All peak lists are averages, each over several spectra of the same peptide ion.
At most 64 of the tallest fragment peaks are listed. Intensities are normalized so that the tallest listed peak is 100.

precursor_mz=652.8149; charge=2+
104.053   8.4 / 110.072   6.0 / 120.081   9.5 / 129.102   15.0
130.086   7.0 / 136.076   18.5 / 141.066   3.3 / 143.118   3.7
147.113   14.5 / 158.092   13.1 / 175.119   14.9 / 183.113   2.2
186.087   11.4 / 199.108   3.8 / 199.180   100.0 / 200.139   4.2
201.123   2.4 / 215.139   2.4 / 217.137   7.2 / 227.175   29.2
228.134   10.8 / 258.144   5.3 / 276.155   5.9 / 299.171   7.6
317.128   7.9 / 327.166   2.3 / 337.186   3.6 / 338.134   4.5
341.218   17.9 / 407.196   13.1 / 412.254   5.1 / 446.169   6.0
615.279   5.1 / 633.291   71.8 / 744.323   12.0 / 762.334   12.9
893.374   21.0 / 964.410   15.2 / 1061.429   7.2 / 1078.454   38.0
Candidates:
- IINAMEPEMEK - 0.99
Molecular formula: C55H93N13O19S2 | Calculated mass: 1303.6152 Da | Explained intensity: 85%
Fragment matches:
- 104.05: M immonium
- 129.10: y1-H2O
- 130.09: y1-NH3
- 147.11: y1
- 158.09: int NA-CO
- 186.09: int NA
- 199.18: a2
- 200.14: int IN-CO
- 227.18: b2
- 228.13: int IN
- 258.14: y2-H2O
- 276.16: y2
- 299.17: int INA
- 317.13: int NAM
- 341.22: b3
- 407.20: y3
- 412.25: b4
- 446.17: int NAME
- 615.28: y5-H2O
- 633.29: y5
- 744.32: y6-H2O
- 762.33: y6
- 893.37: y7
- 964.41: y8
- 1061.43: y9-NH3
- 1078.45: y9

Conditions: Taxon: Escherichia coli. Fragmented using HCD.